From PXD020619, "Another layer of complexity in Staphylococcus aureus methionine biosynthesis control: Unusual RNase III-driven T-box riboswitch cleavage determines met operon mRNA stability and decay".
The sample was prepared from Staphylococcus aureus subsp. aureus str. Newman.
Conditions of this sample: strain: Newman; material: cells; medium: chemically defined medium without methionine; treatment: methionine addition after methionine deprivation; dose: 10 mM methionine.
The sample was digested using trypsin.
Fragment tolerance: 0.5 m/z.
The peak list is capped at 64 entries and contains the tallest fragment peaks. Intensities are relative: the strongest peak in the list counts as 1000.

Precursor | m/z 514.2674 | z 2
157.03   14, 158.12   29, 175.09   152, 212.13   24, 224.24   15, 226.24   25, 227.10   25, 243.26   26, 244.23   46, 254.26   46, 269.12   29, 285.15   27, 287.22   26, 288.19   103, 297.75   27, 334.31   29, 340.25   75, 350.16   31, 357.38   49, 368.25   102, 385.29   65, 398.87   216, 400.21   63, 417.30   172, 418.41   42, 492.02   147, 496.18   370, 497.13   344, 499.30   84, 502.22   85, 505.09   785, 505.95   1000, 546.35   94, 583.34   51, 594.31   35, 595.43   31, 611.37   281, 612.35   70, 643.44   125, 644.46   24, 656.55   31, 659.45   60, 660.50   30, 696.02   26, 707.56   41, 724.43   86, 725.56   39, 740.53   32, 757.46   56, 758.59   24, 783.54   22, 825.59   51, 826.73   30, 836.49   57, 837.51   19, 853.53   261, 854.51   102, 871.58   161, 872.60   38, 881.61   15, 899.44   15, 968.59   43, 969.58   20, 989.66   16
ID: RNNPELER
Estimated probability: 0.99
Molecular formula: C41H70N16O15
Calculated monoisotopic mass: 1026.5207 Da
Precursor error: -0.4 ppm
Explained intensity: 48%
From protein: Uncharacterized protein (NWMN_1820, A0A0H3KHI4)
Protein positions: 68-75
Protein's organism: Staphylococcus aureus
Neutral mass: 1026.520 Da
Residues the ladder does not order: none
Peak annotations: y1-NH3+ 158.12, y1+ 175.09, a2+ 243.26, b2-NH3+ 254.26, y2-NH3+ 287.22, a3+ 357.38, b3-NH3+ 368.25, b3+ 385.29, y3-NH3+ 400.21, y3+ 417.30, y3+ M+1 418.41, precursor-H2O++ 505.09, y4+ 546.35, a5+ 583.34, b5-NH3+ 594.31, b5+ 611.37, b5+ M+1 612.35, y5+ 643.44, y5+ M+1 644.46, b6+ 724.43, b6+ M+1 725.56, y6-NH3+ 740.53, y6+ 757.46, y6+ M+1 758.59, b7-NH3+ 836.49, b7-NH3+ M+1 837.51, b7+ 853.53, y7+ 871.58, y7+ M+1 872.60